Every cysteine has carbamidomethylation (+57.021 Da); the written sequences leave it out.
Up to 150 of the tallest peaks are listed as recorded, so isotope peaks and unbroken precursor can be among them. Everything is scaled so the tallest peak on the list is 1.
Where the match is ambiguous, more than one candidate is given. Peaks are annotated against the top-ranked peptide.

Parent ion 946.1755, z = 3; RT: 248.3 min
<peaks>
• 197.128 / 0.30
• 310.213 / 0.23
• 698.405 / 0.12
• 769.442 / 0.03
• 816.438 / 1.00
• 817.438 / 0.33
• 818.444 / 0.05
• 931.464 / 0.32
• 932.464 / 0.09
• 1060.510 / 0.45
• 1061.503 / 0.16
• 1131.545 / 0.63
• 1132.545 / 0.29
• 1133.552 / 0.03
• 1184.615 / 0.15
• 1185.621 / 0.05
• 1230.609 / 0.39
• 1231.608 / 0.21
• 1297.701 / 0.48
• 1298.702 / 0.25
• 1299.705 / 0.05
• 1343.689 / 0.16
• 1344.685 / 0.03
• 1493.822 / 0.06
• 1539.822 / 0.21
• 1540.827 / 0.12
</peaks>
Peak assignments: 816.44: y7 | 931.46: y8 +D | 1060.51: y9 +E | 1131.55: y10 +A | 1230.61: y11 +V | 1343.69: y12 +I | 1539.82: y14 +PV | 698.41: b6 | 769.44: b7 +A | 1184.62: b11 | 1297.70: b12 +L | 1493.82: b14 +PV | 197.13: int(PV) | 310.21: int(LPV) | 817.44: y7 iso1 | 818.44: y7 iso2 | 932.46: y8 iso1 | 1132.55: y10 iso1 | 1133.55: y10 iso2 | 1185.62: b11 iso1 | 1231.61: y11 iso1 | 1298.70: b12 iso1 | 1299.71: b12 iso2 | 1344.69: y12 iso1 | 1540.83: y14 iso1
Peptide: DLDKLLAQETGLPVIVAEDPLTCVAR
Confidence: probable
Other candidates: none in contention
Theoretical neutral mass: 2835.5052 Da
Precursor mass error: -0.2 ppm
Share of listed intensity explained: 97%
Cleavages seen: 10 of 25
Protein: Cell shape-determining protein MreB (mreB, Q88PB7)
Taxon: Pseudomonas putida
Neutral mass: 2835.505 Da
Residues whose order the peaks leave open: D1-L6, Q8-G11, P13-V14, P20-R26

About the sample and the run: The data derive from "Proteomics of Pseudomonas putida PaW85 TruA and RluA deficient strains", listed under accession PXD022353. The sample comes from Pseudomonas putida KT2440. Recorded for this sample: strain: PaW85 (KT2440 isogenic); material: whole cells; genotype: rluA deletion; medium: M9 glucose + casamino acids; time: mid-log phase. Enzyme: trypsin. Measurements were performed with LTQ Orbitrap XL as the instrument.